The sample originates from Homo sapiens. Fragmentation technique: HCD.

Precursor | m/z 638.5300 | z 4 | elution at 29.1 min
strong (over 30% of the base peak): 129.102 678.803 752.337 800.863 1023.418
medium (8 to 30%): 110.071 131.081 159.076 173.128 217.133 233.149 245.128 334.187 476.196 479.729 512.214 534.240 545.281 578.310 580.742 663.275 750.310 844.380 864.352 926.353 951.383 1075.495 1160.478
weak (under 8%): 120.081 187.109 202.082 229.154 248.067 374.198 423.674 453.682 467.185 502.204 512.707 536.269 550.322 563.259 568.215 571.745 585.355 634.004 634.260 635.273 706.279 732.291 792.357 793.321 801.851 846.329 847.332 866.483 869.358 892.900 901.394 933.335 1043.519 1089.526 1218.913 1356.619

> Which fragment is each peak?
568.215  y4
869.358  y7 +TAE
926.353  y8 +G
1023.418  y9 +P
512.214  y9++
1160.478  y10 +H
580.742  y10++
1356.619  y12 +PV
678.803  y12++
752.337  y13++ +F
800.863  y14++ +P
844.380  y15++ +S
563.259  y15+++
901.394  y16++ +N
159.076  b2 +SA
374.198  b4 +KS
534.240  b5 +C[+57.0215]
663.275  b6 +E
750.310  b7 +S
864.352  b8 +N
951.383  b9 +S
476.196  b9++
129.102  y1-H2O
571.745  y10-H2O++
792.357  y14-NH3++
892.900  y16-NH3++
732.291  b7-H2O
846.329  b8-H2O
847.332  b8-NH3
423.674  b8-H2O++
467.185  b9-H2O++
131.081  a2
202.082  internal SN
217.133  internal PF-CO
245.128  internal PF
248.067  internal SC[+57.0215]
334.187  internal PVH
578.310  internal PFPVH
110.071  H immonium
120.081  F immonium

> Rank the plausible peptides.
1. SAKSC[+57.0215]ESNSPFPVHPGTAEC[+57.0215]C[+57.0215]TK, probability 99%

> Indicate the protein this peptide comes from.
Vitamin D-binding protein (GC, P02774), residues 92 to 114.

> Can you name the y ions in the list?
y4, y7, y8, y9, y10, y12, y13, y14, y15 and y16.

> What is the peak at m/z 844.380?
For m/z 844.380, the assignment is y15++: the last 15 residues (SPFPVHPGTAECCTK), charge 2+.

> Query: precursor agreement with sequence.
The calculated value is m/z 638.5307, and the resulting error is -1.1 ppm.